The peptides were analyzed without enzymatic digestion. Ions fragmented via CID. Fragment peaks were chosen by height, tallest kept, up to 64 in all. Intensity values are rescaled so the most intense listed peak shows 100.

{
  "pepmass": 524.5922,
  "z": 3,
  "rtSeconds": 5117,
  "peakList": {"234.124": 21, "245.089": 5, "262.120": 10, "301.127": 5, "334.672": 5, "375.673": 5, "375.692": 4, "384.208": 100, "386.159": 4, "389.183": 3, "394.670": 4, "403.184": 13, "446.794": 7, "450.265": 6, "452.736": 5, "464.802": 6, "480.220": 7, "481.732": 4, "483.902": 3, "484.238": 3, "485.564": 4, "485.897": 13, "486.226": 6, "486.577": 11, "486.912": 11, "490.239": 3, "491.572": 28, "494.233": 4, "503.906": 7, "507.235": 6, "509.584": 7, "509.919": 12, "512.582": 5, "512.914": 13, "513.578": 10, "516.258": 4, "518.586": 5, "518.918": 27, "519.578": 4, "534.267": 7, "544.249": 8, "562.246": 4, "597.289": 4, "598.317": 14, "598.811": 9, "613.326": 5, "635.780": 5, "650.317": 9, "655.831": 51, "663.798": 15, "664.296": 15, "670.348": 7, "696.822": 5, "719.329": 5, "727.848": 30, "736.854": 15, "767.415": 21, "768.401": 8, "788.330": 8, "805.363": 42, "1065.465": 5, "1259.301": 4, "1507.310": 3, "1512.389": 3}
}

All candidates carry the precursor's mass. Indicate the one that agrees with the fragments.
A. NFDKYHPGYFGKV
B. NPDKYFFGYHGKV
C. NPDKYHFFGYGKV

Best fit: A

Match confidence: 0.99
Ion assignments: a2 (234.124); b2-NH3 (245.089); b2 (262.120); YH internal (301.127); y7-NH3(2+) (375.692); y7(2+) (384.208); b6-NH3(2+) (394.670); b6(2+) (403.184); y4 (450.265); y8(2+) (452.736); b8(2+) (480.220); y12(3+) (486.577); y12(3+) isotope (486.912); precursor-H2O(3+) (518.586); precursor-NH3(3+) (518.918); y9(2+) (534.267); DKYH internal (544.249); y10(2+) (598.317); y5 (613.326); y11(2+) (655.831); b11(2+) (663.798); b11(2+) isotope (664.296); y6 (670.348); b12-NH3(2+) (719.329); b12(2+) (727.848); y7 (767.415); b6-NH3 (788.330); b6 (805.363)